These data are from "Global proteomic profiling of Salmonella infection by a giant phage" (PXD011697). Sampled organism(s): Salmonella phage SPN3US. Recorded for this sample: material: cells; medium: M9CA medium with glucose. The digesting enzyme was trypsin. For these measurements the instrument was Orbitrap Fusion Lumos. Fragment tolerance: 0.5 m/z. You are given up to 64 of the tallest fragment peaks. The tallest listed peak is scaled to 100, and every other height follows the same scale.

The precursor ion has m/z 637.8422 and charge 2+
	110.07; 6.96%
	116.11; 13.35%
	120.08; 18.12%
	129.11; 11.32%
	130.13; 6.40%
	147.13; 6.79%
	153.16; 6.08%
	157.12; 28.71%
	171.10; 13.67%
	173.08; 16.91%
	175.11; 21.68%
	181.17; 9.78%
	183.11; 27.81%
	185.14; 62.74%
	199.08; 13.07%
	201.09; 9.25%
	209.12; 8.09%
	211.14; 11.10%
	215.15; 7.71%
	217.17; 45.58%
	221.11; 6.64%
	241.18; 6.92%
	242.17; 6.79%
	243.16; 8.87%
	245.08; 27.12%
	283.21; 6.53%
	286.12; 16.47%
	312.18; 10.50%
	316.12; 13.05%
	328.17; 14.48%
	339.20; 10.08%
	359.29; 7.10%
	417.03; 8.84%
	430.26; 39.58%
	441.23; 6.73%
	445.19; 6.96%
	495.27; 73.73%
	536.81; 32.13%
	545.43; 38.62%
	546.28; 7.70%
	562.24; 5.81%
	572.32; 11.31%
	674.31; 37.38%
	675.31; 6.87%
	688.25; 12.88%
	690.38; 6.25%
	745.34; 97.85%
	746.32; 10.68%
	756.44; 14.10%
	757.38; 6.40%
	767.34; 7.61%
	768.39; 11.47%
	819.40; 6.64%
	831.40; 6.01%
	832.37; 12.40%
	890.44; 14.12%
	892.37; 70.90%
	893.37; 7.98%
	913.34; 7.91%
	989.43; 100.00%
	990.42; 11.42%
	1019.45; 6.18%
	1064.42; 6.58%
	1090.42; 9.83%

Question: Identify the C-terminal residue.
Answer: Arginine (R).

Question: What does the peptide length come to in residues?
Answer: Its length is 12 residues.

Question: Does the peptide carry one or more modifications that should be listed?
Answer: No, there is none to report.

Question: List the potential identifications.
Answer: {"LATPFAEDAALR": "99%"}

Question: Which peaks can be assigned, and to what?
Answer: immonium F (120.08) | a(2) (157.12) | y(1) (175.11) | b(2) (185.14) | b(3) (286.12) | y(3) (359.29) | y(4) (430.26) | y(9)²⁺ (495.27) | y(10)-H2O²⁺ (536.81) | y(5) (545.43) | y(5) 13C (546.28) | y(11)-H2O²⁺ (572.32) | y(6) (674.31) | y(6) 13C (675.31) | y(7) (745.34) | y(7) 13C (746.32) | y(8) (892.37) | y(8) 13C (893.37) | y(9) (989.43) | y(9) 13C (990.42) | y(10) (1090.42)

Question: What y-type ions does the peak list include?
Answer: y1, y3, y4, y5, y6, y7, y8, y9 and y10.

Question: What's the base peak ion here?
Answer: m/z 989.43: y(9), the last 9 residues (PFAEDAALR), charge 1+.